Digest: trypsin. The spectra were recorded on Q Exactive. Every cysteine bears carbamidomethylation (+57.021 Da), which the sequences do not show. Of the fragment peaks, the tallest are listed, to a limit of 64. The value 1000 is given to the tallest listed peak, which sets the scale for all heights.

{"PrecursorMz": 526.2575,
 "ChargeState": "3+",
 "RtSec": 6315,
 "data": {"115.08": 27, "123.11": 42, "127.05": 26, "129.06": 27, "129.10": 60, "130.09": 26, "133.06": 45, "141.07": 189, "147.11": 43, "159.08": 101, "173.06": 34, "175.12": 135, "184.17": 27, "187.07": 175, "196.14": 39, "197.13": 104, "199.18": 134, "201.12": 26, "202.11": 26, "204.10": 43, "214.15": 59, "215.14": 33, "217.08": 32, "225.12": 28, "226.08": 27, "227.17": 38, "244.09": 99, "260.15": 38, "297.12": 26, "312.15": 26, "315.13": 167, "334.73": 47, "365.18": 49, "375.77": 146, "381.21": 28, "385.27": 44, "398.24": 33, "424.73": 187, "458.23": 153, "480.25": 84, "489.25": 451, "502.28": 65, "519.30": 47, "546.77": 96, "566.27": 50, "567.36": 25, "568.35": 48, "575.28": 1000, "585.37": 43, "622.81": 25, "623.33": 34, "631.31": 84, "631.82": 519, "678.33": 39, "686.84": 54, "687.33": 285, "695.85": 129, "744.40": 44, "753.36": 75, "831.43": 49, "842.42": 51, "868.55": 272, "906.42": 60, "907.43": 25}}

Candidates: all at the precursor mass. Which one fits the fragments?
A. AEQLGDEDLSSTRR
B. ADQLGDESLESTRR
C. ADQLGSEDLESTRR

The peptide is ADQLGDESLESTRR (B). Matched b and y ions by option: 4 for A, 13 for B and 11 for C.

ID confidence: 99%
Annotated peaks: 175.12 [y1+ +R]; 519.30 [y4+ +STR]; 260.15 [y4++]; 381.21 [y6++ +LE]; 424.73 [y7++ +S]; 489.25 [y8++ +E]; 546.77 [y9++ +D]; 575.28 [y10++ +G]; 631.82 [y11++ +L]; 695.85 [y12++ +Q]; 753.36 [y13++ +D]; 187.07 [b2+ +AD]; 315.13 [b3+ +Q]; 502.28 [y4-NH3+]; 631.31 [y5-NH3+]; 744.40 [y6-NH3+]; 831.43 [y7-NH3+]; 480.25 [y8-H2O++]; 566.27 [y10-H2O++]; 622.81 [y11-H2O++]; 686.84 [y12-H2O++]; 687.33 [y12-NH3++]; 297.12 [b3-H2O+]; 159.08 [a2+]; 173.06 [int(GD)]; 201.12 [int(SL)]; 217.08 [int(ES)]; 244.09 [int(DQ)]